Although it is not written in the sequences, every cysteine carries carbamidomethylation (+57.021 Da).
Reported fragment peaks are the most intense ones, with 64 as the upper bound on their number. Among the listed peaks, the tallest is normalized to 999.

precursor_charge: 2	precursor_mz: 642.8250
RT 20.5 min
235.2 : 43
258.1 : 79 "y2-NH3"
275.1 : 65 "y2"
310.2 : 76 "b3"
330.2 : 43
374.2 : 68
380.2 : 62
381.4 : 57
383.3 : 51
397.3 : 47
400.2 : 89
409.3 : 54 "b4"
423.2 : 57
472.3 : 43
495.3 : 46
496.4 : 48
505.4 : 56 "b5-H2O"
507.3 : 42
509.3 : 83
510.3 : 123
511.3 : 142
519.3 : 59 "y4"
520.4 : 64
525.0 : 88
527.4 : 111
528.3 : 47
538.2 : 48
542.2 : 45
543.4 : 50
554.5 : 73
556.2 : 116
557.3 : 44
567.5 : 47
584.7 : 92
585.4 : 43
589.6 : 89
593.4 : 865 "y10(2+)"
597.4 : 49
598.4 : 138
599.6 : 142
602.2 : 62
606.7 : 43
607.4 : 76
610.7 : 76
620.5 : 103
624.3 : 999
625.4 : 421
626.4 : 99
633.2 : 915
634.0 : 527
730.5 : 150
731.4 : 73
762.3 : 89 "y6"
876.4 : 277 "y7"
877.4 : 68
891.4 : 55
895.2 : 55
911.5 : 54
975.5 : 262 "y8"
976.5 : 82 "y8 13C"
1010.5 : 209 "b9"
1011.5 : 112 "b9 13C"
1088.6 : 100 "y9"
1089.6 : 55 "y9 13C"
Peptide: VPIVNNEEDQK
Estimated confidence: 99%
Not ruled out: none in contention
Chemical formula: C54H89N15O21 | Explained intensity: 29% | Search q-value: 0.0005 | Protein match: Inosine-5'-monophosphate dehydrogenase (guaB, P21879) | Location: 123-133 | Organism: Bacillus subtilis

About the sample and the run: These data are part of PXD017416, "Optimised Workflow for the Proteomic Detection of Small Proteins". The origin of the sample is Bacillus subtilis subsp. subtilis str. 168. Experimental condition: strain: 168 trp+; material: cells (intracellular proteins); extract: Lys-C digest; method: LTQ Orbitrap Elite, CID. Which fragmentation method? CID. Fragment masses are of low resolution, good to about 0.5 m/z.